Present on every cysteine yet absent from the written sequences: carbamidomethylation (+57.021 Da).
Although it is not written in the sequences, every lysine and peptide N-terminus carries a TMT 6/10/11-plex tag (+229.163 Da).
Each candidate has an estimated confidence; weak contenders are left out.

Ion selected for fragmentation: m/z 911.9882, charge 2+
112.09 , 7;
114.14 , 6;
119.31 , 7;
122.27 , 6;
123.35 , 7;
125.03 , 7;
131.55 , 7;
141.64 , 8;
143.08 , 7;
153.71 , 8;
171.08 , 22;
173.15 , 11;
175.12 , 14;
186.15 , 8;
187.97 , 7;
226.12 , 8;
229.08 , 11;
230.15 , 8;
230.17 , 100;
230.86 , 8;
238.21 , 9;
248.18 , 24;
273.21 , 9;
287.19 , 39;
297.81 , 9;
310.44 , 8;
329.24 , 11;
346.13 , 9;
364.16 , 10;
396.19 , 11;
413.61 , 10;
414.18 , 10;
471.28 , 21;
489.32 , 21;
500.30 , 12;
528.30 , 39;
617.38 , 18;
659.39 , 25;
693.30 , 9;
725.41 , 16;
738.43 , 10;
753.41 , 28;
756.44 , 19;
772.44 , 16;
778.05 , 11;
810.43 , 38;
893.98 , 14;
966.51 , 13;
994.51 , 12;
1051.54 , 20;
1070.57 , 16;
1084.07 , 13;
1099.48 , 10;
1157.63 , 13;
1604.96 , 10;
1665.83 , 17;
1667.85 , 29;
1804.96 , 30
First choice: GPSGPQGPSGP[Oxidation]P[Oxidation]GP[Oxidation]K
Conf.: likely
Assignments: {"230.17": "tag ion", "287.19": "b_1", "471.28": "b_3", "489.32": "y_2", "500.30": "a_4", "528.30": "b_4", "659.39": "y_4", "725.41": "a_6", "753.41": "b_6", "772.44": "y_5", "810.43": "b_7", "966.51": "a_9", "994.51": "b_9", "1051.54": "b_10", "1070.57": "y_9"}

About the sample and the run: The sample was sourced from Mus musculus. The sample: strain: C57BL/6J; genotype: wild type. enzyme=trypsin. The data come from Orbitrap Fusion Lumos.